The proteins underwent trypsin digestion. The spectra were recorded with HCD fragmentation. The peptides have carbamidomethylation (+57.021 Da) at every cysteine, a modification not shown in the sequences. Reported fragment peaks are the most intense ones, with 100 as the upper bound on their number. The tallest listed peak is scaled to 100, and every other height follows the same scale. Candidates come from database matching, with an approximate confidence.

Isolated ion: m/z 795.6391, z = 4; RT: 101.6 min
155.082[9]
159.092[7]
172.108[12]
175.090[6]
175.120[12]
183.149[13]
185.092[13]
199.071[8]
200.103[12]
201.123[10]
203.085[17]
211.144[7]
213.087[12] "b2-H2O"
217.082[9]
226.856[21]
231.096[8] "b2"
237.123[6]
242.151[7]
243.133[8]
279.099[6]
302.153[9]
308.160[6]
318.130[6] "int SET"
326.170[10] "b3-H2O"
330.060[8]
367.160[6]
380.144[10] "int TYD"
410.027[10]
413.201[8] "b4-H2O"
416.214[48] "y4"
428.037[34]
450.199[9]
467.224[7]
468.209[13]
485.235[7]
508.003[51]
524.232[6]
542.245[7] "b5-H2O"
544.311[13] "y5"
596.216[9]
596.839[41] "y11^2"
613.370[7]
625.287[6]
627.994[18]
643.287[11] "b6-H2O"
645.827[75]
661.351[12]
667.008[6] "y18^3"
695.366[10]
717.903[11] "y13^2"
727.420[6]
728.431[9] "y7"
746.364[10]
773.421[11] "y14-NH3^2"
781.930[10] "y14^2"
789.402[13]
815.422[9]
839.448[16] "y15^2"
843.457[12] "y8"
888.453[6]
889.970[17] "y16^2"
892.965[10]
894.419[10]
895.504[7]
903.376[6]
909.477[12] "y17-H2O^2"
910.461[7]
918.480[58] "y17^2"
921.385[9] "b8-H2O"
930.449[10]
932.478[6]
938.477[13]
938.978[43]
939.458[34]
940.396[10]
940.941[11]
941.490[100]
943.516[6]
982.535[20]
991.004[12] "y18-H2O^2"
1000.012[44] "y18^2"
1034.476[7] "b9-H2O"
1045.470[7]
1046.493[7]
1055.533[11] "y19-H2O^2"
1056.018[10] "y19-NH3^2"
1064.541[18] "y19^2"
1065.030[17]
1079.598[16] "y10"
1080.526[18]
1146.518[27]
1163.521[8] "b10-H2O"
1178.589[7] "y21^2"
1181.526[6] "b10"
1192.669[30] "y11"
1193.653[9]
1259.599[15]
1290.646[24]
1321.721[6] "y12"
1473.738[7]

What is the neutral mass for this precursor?
3178.527 Da; that is (m/z − 1.00728) times 4.

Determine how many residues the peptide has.
It contains 28 residues.

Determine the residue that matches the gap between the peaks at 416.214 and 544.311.
A residue mass of 128.095, that of lysine (K), matches the observed gap of 128.097.

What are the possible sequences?
ETISETYDLEYGTDQLEIHVDAIKPGDK
Confidence: confident, 99%

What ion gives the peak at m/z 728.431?
m/z 728.431 represents y7, namely the last 7 residues (AIKPGDK), charge 1+.

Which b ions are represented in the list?
b2 and b10.

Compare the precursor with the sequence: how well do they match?
The expected m/z is 795.6371, making the error +2.5 ppm.